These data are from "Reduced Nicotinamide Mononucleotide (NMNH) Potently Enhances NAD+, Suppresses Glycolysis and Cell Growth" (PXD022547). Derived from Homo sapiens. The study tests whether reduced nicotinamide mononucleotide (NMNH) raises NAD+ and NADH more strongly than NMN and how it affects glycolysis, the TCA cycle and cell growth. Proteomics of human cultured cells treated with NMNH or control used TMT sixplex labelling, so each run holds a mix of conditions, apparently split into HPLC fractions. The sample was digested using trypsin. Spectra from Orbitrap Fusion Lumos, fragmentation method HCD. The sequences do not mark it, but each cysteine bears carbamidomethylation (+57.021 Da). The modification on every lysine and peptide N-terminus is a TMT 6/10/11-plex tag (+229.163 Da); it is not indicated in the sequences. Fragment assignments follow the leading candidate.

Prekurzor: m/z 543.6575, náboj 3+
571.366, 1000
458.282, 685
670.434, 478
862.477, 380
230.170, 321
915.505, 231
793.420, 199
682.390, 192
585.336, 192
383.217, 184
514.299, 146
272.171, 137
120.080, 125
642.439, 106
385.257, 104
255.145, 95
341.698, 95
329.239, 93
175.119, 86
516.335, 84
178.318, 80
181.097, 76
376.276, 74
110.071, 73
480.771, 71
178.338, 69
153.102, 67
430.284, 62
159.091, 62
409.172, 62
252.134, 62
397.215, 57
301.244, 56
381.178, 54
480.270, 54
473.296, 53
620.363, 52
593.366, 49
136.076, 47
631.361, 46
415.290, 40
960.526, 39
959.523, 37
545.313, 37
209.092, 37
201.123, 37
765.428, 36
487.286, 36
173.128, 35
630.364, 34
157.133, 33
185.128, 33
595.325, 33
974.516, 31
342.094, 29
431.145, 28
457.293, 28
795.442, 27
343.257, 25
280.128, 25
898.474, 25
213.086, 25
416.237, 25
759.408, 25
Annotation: {"y_1": 175.12, "y_2": 272.17, "y_3": 385.26, "y_4": 514.30, "y_5": 585.34, "y_6": 682.39, "y_6(2+)": 341.70, "y_7": 765.43, "y_7(2+)": 383.22, "y_8": 862.48, "y_9": 959.52, "y_9(2+)": 480.27, "b_1": 329.24, "b_2": 458.28, "b_3": 571.37, "b_4": 670.43, "y_2-NH3": 255.15, "a_1": 301.24, "a_2": 430.28, "a_4": 642.44, "PT(-18.01)-CO internal": 153.10, "PT(-18.01) internal": 181.10, "T(-18.01)PA internal": 252.13, "T(-18.01)PAE internal": 381.18, "tag ion": 230.17, "y_9 M+1": 960.53}
Top candidate: VELVPPT(-18.01)PAEIPR
Chance of being right: 0.90
Alternative assignments: none
Chemical formula: C73[13C]4H126N17[15N]O20
Theoretical neutral mass: 1627.9500 Da
Precursor mass error: +0.4 ppm
Cleavages seen: 12 of 12
Precursor neutral mass: 1627.951 Da
Order not fixed by the main ion series: none